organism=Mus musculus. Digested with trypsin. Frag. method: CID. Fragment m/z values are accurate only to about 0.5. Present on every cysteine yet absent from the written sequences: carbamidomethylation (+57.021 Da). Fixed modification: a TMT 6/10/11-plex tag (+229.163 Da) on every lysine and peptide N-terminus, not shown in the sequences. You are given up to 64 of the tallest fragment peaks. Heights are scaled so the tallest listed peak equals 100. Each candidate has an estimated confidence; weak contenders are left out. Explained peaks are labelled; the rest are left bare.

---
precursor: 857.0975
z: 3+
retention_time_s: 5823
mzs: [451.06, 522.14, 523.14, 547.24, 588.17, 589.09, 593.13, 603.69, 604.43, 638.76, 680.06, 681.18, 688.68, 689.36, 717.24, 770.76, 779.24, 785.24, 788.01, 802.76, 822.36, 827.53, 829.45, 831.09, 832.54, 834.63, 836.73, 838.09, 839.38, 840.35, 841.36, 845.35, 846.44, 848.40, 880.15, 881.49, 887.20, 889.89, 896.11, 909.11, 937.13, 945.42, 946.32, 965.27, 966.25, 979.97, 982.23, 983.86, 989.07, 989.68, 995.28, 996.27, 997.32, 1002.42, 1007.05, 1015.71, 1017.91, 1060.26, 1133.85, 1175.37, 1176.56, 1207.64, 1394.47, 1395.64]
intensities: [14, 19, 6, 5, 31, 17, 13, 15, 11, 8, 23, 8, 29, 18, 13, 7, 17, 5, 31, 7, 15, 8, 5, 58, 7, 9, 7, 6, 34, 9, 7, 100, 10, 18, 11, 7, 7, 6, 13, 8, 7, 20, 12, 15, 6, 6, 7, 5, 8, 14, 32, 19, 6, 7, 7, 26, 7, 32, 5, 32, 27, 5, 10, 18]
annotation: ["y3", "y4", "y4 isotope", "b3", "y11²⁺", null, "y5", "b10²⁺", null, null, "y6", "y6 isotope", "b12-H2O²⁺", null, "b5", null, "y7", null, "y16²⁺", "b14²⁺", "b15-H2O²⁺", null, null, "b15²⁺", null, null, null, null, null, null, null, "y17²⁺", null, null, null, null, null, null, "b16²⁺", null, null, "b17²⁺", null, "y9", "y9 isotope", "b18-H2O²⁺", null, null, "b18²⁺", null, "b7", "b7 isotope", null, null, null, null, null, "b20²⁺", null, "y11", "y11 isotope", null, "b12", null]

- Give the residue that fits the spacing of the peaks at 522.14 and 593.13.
  Measured gap 70.99 versus residue mass 71.04: a match to alanine (A).

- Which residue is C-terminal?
  Residue: arginine (R).

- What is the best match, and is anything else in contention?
  GPYGIYDPGGSTPLGEVSAAFER
P(correct): 0.99

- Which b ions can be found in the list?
  b3, b5, b7, b10, b12, b14, b15, b16, b17, b18 and b20.

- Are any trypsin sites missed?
  It has none.